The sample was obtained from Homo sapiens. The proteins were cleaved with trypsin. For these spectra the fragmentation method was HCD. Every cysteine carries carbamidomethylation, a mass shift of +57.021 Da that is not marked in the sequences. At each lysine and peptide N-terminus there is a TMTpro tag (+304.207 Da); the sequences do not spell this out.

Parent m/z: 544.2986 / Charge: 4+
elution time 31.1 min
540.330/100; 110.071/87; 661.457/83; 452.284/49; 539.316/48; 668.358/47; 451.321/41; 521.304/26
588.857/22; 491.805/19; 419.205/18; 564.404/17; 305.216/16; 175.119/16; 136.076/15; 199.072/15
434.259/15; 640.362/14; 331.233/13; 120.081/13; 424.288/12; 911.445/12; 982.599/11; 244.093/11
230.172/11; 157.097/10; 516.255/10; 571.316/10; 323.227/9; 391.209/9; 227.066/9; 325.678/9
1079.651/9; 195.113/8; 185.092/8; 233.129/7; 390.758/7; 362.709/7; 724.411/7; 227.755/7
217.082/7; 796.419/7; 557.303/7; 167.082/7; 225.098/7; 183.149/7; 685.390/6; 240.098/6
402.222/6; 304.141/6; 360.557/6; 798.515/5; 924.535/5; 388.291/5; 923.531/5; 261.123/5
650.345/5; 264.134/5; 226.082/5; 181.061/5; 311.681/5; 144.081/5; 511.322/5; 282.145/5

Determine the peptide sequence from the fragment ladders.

Precursor neutral mass is 2173.165 Da (m/z 544.2986, charge state 4+).

The y series goes from the C-terminus, and its starting value is water plus a proton (19.018):
y1 451.321: +432.303 = K(+304.21)
y2 564.404: +113.083 = L/I
y3 661.457: +97.053 = P
y4 798.515: +137.058 = H
y6 982.599: +184.084 = maybe P + S; order not shown
y7 1079.651: +97.052 = P
Difference between MH+ and the last y ion: 1094.52 = an unassigned stretch

Reading from the N-terminal end, the b series starts at a proton (1.007):
b1 452.284: +451.277 = F with the terminal +304.21
b2 539.316: +87.032 = S
b3 668.358: +129.042 = E
b4 796.419: +128.061 = Q
b5 911.445: +115.026 = D

Across the two ladders, b 911.445 to the complement of y 1079.651: 184.08 = maybe P + S; order not shown

Result: FSEQD[184.08 Da]P[184.084 Da]HPLK, incomplete where a mass is shown. Any L could be I.

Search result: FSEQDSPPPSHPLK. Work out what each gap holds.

Gap 184.08 -> SP (184.085)
Gap 184.084 -> PS (184.085)
The whole peptide comes to 2173.166 Da, against 2173.165 measured.

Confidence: 0.99
Peak labels:
m/z 110.071: immonium H
m/z 120.081: immonium F
m/z 157.097: int SP-CO
m/z 167.082: int SP-H2O
m/z 185.092: int SP
m/z 195.113: int PP
m/z 199.072: int SE-H2O
m/z 217.082: int SE
m/z 225.098: int SH
m/z 244.093: int QD
m/z 264.134: int SPP-H2O
m/z 282.145: int SPP
m/z 305.216: intact tag
m/z 331.233: y3++
m/z 360.557: y7+++
m/z 419.205: int PPSH
m/z 424.288: a1
m/z 451.321: y1
m/z 452.284: b1
m/z 491.805: y6++
m/z 511.322: a2
m/z 516.255: int PPPSH
m/z 521.304: b2-H2O
m/z 539.316: b2
m/z 540.330: y7++
m/z 564.404: y2
m/z 588.857: y8++
m/z 640.362: a3
m/z 650.345: b3-H2O
m/z 661.457: y3
m/z 668.358: b3
m/z 796.419: b4
m/z 798.515: y4
m/z 911.445: b5
m/z 982.599: y6
m/z 1079.651: y7